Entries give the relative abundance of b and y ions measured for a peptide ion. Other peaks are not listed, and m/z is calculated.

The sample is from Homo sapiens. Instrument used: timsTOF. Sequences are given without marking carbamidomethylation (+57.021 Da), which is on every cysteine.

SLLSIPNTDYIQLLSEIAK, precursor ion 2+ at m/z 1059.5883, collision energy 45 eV
331.234 / 71 [y3]
401.239 / 74 [b4]
514.324 / 31 [b5]
547.309 / 55 [y5]
660.393 / 24 [y6]
725.419 / 92 [b7]
901.535 / 60 [y8]
1014.619 / 25 [y9]
1177.683 / 34 [y10]
1292.710 / 45 [y11]
1507.800 / 26 [y13]
1604.853 / 100 [y14]

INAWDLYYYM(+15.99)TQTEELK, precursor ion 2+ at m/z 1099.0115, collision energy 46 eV
299.171 / 87 [b3]
485.251 / 81 [b4]
600.278 / 40 [b5]
713.362 / 100 [b6]
747.388 / 31 [y6]
848.436 / 81 [y7]
876.425 / 86 [b7]
1039.488 / 52 [b8]
1158.535 / 51 [y9]
1321.598 / 48 [y10]
1349.587 / 30 [b10]
1484.661 / 43 [y11]

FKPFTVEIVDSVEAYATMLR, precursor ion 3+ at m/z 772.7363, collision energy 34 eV
276.171 / 40 [b2]
288.203 / 35 [y2]
311.173 / 36 [b5^2]
419.243 / 66 [y3]
425.229 / 62 [b7^2]
520.291 / 26 [y4]
520.292 / 77 [b4]
588.819 / 100 [b10^2]
591.328 / 61 [y5]
621.340 / 40 [b5]
632.335 / 49 [b11^2]
681.869 / 43 [b12^2]
720.408 / 33 [b6]
754.392 / 65 [y6]
781.909 / 94 [b14^2]
825.429 / 55 [y7]
849.451 / 51 [b7]
863.440 / 50 [b15^2]
898.959 / 41 [y16^2]
954.471 / 57 [y8]
962.535 / 56 [b8]
972.493 / 43 [y17^2]
1053.540 / 24 [y9]
1061.603 / 54 [b9]
1140.572 / 46 [y10]
1176.630 / 37 [b10]
1255.599 / 50 [y11]
1263.662 / 68 [b11]
1562.810 / 38 [b14]